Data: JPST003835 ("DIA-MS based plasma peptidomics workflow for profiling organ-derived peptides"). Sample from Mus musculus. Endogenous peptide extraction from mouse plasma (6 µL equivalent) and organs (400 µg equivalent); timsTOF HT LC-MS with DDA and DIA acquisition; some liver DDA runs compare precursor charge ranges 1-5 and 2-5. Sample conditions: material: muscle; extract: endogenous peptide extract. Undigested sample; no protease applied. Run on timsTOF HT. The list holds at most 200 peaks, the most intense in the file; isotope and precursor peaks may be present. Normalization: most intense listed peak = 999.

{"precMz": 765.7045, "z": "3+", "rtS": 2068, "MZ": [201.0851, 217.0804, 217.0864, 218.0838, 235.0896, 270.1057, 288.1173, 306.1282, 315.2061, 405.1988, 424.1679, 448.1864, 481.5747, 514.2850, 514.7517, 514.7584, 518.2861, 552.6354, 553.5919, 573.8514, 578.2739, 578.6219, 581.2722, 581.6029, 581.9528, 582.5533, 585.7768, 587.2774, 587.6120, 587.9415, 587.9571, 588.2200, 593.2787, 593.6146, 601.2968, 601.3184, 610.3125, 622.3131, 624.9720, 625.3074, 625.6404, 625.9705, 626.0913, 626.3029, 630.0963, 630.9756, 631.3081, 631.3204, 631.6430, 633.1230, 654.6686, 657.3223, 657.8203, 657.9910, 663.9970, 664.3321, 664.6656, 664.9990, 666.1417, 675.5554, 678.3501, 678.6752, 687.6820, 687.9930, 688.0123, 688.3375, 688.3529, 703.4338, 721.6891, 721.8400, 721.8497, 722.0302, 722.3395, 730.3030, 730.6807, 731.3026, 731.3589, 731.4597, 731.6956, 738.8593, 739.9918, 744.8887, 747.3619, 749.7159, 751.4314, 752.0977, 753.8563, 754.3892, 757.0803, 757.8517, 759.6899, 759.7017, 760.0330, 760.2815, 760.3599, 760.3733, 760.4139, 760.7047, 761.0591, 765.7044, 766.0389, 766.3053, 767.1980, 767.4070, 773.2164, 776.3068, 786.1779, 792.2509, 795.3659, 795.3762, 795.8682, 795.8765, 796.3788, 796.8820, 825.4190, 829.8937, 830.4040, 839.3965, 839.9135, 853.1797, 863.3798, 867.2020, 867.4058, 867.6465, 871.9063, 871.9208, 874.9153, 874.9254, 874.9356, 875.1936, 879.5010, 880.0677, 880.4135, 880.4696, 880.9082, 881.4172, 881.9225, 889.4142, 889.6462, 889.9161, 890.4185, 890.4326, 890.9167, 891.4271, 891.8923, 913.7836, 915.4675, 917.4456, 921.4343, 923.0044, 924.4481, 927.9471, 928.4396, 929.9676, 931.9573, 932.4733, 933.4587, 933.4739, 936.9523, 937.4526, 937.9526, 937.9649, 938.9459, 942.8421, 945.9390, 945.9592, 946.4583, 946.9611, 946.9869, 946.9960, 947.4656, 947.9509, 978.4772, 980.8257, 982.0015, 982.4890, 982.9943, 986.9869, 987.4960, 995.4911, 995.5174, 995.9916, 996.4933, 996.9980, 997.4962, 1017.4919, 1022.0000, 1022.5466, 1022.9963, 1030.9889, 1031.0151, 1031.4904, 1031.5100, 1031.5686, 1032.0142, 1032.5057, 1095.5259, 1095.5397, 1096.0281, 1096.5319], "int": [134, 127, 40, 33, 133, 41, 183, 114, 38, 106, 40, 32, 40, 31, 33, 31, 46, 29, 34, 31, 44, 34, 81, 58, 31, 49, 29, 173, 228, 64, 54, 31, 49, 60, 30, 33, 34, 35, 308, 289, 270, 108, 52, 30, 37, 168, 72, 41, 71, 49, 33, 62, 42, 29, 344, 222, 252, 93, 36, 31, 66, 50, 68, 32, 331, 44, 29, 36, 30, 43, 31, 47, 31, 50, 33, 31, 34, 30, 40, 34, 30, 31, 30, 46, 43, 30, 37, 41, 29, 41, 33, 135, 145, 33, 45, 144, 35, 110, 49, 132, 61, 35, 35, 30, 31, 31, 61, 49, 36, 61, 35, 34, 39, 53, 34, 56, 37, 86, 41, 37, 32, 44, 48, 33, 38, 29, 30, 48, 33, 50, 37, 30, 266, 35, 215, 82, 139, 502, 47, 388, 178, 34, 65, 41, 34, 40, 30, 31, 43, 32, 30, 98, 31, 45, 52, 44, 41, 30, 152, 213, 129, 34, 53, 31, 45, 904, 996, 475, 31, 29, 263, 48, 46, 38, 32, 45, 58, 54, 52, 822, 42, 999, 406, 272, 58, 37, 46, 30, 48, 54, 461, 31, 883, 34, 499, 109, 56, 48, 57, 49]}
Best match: AAGDKDGDGKIGVEEFSTLVAES
Probability: 0.90
Molecular formula: C97H155N25O39 | Monoisotopic mass: 2294.0914 Da | Precursor error: +0.1 ppm | Intensity explained: 59% | Backbone bonds with an ion: 10 of 22 | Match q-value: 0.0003 | Protein's organism: Mus musculus
Marked peaks:
ion	m/z
y2	235.0896
y3	306.1282
y4	405.1988
y5	518.2861
y9	982.4890
b8	730.3030
b11^2	514.7517
b14^2	657.3223
b15^2	721.8400
b16^2	795.3762
b18^2	889.4142
b19^2	945.9592
b20^2	995.4911
b21^2	1031.0151
b22^2	1095.5259
y2-H2O	217.0804
y3-H2O	288.1173
y6-H2O	601.3184
y19-H2O^2	982.0015
b17-H2O^2	829.8937
b18-H2O^2	880.4135
b19-H2O^2	936.9523
b19-NH3^2	937.4526
b20-NH3^2	986.9869
b21-H2O^2	1022.0000
prec-H2O^3	759.7017
prec^3	765.7044
int(AE)	201.0851
y2-H2O+i	218.0838
b14^2+i	657.8203
b15^2+i	722.3395
b8+i	731.3026
prec-H2O^3+i	760.0330
prec-H2O^3+2i	760.3733
prec-H2O^3+3i	760.7047
prec^3+i	766.0389
b16^2+i	795.8765
b16^2+2i	796.3788
b16^2+3i	796.8820
b18-H2O^2+i	880.9082
b18-H2O^2+2i	881.4172
b18-H2O^2+3i	881.9225
b18^2+i	889.9161
b18^2+2i	890.4185
b18^2+3i	890.9167
b19-NH3^2+i	937.9526
b19^2+i	946.4583
b19^2+2i	946.9611
b19^2+3i	947.4656
b20-NH3^2+i	987.4960
b20^2+i	995.9916
b20^2+2i	996.4933
b20^2+3i	996.9980
b21^2+i	1031.5100
b21^2+2i	1032.0142
b22^2+i	1096.0281
b22^2+2i	1096.5319